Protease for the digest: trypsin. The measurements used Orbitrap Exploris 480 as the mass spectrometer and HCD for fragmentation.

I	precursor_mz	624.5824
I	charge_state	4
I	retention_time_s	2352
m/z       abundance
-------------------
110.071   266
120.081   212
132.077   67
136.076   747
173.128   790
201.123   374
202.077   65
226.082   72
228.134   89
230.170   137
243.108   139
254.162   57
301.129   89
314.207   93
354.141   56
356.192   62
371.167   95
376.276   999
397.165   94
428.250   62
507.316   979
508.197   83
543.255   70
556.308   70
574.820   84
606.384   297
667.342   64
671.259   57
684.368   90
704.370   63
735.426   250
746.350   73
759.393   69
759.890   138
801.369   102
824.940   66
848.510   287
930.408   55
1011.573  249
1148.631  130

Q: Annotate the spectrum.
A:
376.276  y1
507.316  y2
254.162  y2++
606.384  y3
735.426  y4
848.510  y5
1011.573  y6
1148.631  y7
574.820  y7++
704.370  y9++
824.940  y11++
201.123  b2
314.207  b3
428.250  b4
556.308  b5
684.368  b6
759.393  y10-H2O++
759.890  y10-NH3++
667.342  b6-NH3
173.128  a2
228.134  int. IN
243.108  int. NQ
301.129  int. HY
356.192  int. INQ
371.167  int. NQQ
397.165  int. C(cam)VH
543.255  int. HYLE
110.071  imm(H)
136.076  imm(Y)
230.170  tag ion

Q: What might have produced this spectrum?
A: SLINQQYLQC(cam)VHYLEVMK(tmt)
Conf.: 99%

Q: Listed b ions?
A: b2, b3, b4, b5 and b6.

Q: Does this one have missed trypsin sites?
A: None present.

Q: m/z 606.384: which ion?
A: At m/z 606.384 the ion is y3, which denotes the last 3 residues (VMK), charge 1+.